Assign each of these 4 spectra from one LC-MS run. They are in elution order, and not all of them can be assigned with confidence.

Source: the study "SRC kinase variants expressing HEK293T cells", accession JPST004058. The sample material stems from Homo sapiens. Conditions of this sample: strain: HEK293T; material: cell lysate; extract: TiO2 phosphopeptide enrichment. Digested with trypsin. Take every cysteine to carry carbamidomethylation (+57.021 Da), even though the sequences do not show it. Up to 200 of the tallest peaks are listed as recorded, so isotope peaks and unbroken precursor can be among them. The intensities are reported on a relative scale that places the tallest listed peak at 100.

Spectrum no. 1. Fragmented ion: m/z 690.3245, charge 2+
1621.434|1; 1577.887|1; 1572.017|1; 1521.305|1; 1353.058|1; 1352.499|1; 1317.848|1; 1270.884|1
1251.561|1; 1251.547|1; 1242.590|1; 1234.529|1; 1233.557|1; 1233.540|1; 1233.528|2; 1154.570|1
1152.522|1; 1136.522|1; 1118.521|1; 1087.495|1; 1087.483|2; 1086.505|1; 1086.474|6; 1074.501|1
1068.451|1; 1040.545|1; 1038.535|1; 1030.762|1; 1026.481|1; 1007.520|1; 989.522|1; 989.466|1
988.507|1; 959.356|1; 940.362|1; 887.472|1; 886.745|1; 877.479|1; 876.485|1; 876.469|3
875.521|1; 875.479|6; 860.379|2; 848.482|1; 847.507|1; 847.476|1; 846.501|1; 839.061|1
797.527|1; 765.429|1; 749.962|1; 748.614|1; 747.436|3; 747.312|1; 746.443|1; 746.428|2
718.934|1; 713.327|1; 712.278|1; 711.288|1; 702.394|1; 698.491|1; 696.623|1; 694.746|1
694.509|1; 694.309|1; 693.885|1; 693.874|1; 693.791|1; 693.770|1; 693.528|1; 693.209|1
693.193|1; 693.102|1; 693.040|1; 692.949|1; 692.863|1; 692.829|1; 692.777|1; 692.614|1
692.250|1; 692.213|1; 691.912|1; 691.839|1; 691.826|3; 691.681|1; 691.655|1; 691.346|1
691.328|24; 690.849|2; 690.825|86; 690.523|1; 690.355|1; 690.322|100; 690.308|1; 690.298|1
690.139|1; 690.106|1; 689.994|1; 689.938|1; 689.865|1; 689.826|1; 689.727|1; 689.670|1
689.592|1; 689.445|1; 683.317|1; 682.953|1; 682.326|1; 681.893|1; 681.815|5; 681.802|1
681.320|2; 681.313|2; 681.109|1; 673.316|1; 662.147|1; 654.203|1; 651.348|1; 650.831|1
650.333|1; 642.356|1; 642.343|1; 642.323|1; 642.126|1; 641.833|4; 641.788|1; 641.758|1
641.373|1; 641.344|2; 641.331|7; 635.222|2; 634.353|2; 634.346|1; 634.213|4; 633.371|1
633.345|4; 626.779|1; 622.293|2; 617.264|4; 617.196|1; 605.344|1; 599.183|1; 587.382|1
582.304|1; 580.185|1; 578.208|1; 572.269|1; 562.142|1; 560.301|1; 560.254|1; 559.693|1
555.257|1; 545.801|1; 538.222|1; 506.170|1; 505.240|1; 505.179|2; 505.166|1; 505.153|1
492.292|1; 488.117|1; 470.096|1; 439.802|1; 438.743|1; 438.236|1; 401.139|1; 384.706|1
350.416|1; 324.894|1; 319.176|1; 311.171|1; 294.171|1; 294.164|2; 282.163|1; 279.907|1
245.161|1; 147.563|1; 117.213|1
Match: HRPELIEY(ph)DK, very strong, 99%
Molecular formula: C58H91N16O21P
Intensity explained: 71%
Protein: Alpha-actinin-4 (ACTN4, O43707)
Annotation: b2 (294.16), b7(2+) (438.24), y3 (505.17), y4-17 (617.20), b9(2+) (617.26), b5 (633.35), y4 (634.21), b5 iso1 (634.35), y4 iso1 (635.22), p-98(2+) (641.33), p-18(2+) (681.31), p-17(2+) (681.80), p(2+) (690.32), p(2+) iso1 (690.83), p(2+) iso2 (691.33), b6 (746.43), a7 (847.48), a7 iso1 (848.48), y6 (860.38), b7 (875.48), b7 iso1 (876.49), y8-18 (1068.45), y8 (1086.47), y8 iso1 (1087.48), b8 (1118.52), b9 (1233.53), b9 iso1 (1234.53), y9 (1242.59)

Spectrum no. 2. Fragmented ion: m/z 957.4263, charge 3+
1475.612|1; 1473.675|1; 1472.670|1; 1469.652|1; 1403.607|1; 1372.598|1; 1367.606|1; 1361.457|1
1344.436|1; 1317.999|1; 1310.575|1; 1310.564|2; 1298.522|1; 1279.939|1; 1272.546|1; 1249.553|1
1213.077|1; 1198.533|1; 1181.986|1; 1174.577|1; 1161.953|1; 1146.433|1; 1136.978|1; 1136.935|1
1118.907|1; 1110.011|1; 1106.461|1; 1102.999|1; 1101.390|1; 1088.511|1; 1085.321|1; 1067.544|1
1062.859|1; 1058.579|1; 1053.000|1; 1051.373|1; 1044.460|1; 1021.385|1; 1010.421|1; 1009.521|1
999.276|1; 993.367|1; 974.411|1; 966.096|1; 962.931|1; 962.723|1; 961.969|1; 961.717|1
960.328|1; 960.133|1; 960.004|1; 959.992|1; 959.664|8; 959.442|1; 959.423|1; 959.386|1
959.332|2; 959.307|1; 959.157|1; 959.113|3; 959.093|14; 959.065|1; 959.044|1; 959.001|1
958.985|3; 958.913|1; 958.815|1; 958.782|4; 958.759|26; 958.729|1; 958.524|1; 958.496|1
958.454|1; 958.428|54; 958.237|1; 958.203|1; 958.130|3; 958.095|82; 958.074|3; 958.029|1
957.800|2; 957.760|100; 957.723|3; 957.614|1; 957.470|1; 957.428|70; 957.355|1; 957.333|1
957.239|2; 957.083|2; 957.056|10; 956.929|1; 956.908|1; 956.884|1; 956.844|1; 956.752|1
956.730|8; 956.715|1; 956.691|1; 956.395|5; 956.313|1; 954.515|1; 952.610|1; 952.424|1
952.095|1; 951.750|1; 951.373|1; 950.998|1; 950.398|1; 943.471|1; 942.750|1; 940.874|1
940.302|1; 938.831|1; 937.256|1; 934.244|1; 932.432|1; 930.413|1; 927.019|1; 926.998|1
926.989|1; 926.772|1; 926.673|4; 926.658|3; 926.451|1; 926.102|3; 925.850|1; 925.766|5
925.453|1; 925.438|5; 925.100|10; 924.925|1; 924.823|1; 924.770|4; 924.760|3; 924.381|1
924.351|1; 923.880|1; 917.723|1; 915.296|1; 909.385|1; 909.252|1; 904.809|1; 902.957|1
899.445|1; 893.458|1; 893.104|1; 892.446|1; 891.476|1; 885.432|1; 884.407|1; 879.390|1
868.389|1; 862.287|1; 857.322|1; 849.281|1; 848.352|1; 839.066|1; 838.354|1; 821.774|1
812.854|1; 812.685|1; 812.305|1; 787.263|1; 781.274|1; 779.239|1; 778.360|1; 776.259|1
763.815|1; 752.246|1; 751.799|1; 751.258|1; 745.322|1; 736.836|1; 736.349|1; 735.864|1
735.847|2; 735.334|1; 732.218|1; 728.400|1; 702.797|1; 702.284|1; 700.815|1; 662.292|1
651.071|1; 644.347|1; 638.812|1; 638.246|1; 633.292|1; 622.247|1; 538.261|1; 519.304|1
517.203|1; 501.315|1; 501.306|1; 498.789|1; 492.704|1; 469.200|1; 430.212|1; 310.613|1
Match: HIKEEPLS(ph)EEEPCTSTAIAS(ph)PEKK, very weak, 25% / HIKEEPLS(ph)EEEPCTS(ph)TAIASPEKK, very weak, 10% / HIKEEPLSEEEPCTS(ph)TAIAS(ph)PEKK, very weak, 5% / HIKEEPLS(ph)EEEPCTST(ph)AIASPEKK, very weak, 5%
Annotation, taking the likeliest candidate: y4 (501.31), y13(2+) (735.33), b15(2+) (923.88), b15(2+) iso1 (924.38), p-98(3+) (924.77), p-98(3+) iso1 (925.10), p-98(3+) iso2 (925.44), p-98(3+) iso3 (925.77), p-17(3+) (951.75), b16(2+) (974.41), b19-98(2+) (1053.00), b10-98 (1174.58), y20(2+) (1181.99), b22-98(2+) (1249.55), b10 (1272.55), b22(2+) (1298.52), y22(2+) (1310.56), y12 (1372.60), y13 (1469.65)

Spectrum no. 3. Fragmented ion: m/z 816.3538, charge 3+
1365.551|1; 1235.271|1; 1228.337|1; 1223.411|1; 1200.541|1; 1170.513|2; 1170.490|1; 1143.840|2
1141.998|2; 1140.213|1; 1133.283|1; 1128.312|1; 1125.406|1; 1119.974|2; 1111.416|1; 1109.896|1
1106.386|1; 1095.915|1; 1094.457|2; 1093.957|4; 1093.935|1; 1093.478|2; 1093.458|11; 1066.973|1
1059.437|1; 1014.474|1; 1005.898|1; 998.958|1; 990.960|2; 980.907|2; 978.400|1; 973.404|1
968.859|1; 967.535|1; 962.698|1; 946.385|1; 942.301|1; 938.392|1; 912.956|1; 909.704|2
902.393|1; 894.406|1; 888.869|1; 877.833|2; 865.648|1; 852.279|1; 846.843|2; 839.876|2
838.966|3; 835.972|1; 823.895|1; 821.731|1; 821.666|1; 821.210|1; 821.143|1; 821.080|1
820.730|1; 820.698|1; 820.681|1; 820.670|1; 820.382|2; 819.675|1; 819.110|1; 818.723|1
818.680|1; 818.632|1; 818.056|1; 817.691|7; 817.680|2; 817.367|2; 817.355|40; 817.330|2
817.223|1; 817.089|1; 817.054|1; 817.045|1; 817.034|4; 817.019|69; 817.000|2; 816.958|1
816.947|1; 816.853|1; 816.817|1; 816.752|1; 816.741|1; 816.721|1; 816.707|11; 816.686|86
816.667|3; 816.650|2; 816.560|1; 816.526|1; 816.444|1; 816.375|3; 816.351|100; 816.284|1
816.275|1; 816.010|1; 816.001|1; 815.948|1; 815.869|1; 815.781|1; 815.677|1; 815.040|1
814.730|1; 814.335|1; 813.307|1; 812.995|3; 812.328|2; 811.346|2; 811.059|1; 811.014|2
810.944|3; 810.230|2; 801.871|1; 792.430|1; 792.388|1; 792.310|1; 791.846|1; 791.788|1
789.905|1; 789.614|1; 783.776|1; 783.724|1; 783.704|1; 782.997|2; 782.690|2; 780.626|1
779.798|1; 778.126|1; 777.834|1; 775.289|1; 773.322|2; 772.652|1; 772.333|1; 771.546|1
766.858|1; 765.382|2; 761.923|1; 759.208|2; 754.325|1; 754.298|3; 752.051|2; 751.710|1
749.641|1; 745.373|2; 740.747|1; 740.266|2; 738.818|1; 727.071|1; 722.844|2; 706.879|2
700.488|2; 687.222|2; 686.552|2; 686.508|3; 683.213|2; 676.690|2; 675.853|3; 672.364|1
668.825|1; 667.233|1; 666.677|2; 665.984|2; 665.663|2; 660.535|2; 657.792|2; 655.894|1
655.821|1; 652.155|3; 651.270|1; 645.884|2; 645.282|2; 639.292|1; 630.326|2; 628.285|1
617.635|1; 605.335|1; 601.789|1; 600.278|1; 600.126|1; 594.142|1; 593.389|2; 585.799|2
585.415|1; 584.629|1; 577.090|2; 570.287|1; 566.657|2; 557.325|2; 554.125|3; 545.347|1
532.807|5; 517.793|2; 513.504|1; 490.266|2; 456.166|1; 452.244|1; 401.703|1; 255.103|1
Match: (pyro)-QPY(ph)PSRPPFDNQHSQDLDSR, strong, 90%
Molecular formula: C102H148N31O38P
Intensity explained: 23%
Protein: Tight junction protein 1 (TJP1, Q07157)
Annotation: y4 (490.27), y10(2+) (600.28), y11(2+) (657.79), y17(3+) (665.98), b6-17 (775.29), p-98(3+) (783.70), b6 (792.31), b13(2+) (814.34), p(3+) (816.35), y7 (820.38), b18(2+) (1093.46), b18(2+) iso1 (1093.96), b18(2+) iso2 (1094.46), y18(2+) (1119.97)

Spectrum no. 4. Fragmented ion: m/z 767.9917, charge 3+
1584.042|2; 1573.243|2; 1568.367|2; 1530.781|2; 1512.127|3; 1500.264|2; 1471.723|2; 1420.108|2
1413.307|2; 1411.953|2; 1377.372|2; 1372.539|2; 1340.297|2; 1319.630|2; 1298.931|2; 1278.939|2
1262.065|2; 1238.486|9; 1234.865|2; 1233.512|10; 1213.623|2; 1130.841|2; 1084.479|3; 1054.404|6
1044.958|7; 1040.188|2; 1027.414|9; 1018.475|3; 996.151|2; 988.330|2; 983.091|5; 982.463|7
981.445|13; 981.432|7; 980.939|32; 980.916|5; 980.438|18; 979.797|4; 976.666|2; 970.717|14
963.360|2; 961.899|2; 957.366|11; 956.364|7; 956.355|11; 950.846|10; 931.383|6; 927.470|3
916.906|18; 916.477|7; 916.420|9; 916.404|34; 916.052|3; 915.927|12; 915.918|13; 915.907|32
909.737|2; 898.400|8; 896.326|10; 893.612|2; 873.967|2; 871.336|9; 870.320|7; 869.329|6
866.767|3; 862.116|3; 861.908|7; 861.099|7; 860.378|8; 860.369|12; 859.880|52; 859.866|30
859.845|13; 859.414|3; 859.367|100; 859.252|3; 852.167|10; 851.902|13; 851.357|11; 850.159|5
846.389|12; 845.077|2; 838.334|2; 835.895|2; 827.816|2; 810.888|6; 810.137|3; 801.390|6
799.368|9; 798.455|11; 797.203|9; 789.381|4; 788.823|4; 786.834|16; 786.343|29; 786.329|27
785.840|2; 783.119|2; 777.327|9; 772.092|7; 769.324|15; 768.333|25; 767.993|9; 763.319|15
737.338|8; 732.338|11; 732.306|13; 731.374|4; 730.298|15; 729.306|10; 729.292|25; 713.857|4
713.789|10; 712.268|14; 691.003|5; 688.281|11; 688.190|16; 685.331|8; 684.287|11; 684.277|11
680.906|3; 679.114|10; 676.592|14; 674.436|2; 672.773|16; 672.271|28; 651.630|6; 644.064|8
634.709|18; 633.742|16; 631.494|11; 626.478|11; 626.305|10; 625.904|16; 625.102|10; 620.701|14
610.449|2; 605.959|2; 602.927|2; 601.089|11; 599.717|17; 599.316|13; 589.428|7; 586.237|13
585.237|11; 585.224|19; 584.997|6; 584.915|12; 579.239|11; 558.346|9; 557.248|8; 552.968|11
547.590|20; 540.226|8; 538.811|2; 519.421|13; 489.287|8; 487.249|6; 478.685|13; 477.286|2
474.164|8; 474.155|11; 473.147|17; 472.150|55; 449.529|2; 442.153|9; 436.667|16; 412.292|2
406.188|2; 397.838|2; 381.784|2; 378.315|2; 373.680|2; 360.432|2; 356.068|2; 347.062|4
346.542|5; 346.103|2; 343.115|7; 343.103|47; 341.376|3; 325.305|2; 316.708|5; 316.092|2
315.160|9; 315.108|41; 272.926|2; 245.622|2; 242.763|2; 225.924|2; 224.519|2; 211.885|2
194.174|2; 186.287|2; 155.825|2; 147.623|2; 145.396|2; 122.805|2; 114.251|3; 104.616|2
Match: Y(ph)VELFLNSTAGASGGAY(ph)EHR, strong, 90%
Molecular formula: C95H142N26O37P2
Intensity explained: 30%
Protein: Heterogeneous nuclear ribonucleoprotein H (HNRNPH1, P31943)
Annotation: a2 (315.11), b2 (343.10), b3 (472.15), y8(2+) (478.69), b4 (585.24), y13(2+) (672.27), y13(2+) iso1 (672.77), y14(2+) (729.29), b5 (732.31), p(3+) (767.99), y15-17(2+) (777.33), y15(2+) (785.84), y16(2+) (859.37), y16(2+) iso1 (859.87), y16(2+) iso2 (860.37), y7 (869.33), y17(2+) (915.91), y8 (956.36), y18(2+) (980.44), y18(2+) iso1 (980.94), y18(2+) iso2 (981.43), y18(2+) iso2 (981.45), y9 (1027.41), y12-18 (1238.49)